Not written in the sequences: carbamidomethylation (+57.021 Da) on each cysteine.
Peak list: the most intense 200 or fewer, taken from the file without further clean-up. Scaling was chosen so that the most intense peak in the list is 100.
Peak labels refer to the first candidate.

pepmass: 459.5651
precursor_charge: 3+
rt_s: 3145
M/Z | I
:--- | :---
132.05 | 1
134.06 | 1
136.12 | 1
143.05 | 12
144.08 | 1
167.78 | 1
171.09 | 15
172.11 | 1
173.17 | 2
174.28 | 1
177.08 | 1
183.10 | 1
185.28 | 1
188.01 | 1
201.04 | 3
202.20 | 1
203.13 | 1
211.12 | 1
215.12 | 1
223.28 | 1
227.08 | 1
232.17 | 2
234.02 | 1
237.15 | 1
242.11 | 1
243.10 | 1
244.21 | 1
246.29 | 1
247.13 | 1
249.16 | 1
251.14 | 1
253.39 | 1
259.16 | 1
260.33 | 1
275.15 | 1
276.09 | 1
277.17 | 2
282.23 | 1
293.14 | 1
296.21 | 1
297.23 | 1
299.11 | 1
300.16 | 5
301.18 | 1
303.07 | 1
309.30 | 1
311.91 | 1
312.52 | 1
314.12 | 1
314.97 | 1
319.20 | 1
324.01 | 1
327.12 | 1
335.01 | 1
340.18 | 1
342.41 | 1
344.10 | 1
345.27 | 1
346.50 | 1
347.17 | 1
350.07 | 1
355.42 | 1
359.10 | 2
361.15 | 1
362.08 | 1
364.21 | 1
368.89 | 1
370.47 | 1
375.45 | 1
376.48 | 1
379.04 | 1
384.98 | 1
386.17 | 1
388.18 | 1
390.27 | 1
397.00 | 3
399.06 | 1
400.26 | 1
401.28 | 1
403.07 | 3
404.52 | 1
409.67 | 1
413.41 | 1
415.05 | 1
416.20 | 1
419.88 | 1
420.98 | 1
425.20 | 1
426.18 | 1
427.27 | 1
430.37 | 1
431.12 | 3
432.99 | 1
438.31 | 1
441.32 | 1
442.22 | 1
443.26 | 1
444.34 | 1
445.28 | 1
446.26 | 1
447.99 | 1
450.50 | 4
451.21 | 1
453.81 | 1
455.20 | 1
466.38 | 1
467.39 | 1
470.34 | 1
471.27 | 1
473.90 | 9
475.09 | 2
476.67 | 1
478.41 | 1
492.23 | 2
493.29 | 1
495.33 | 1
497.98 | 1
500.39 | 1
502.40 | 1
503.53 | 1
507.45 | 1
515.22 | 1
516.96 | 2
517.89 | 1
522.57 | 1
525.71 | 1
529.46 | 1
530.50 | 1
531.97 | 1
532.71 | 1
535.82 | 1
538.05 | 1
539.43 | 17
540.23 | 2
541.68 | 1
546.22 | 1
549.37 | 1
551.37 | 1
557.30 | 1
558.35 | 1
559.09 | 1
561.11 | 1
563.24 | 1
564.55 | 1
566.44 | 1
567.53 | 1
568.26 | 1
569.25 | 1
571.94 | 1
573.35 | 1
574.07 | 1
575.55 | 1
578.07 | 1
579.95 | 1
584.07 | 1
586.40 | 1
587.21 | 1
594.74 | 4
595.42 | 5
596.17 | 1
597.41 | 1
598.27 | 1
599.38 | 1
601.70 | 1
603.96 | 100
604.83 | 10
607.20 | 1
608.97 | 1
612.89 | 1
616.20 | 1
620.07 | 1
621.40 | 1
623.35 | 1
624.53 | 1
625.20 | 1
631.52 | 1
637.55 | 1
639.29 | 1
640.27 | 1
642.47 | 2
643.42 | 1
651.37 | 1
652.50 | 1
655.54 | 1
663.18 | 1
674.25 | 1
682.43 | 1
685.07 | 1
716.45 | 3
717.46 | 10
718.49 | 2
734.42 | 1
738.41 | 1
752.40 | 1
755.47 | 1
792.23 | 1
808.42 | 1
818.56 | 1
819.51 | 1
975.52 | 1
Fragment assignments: [(492.23, "y4"), (473.90, "y8++"), (539.43, "y9++ +M"), (603.96, "y10++ +E"), (171.09, "b2 +GI"), (300.16, "b3 +E"), (431.12, "b4 +M"), (594.74, "y10-H2O++"), (143.05, "a2"), (493.29, "y4 M+1")]
Candidate: GIEMGHIFM(ox)LGR [very high]
PTMs: oxidation on M9
Formula: C60H97N17O16S2
Calculated monoisotopic mass: 1375.6741 Da
Mass error: -0.4 ppm
Bond coverage: 4 of 11
Protein match: Proline--tRNA ligase (proS, U1F940)
Measured neutral mass: 1375.673 Da

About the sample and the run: Sample: Cutibacterium granulosum DSM 20700. The proteins had been digested by trypsin. Setup: Orbitrap Fusion Lumos, CID. Fragment tolerance: 0.5 m/z.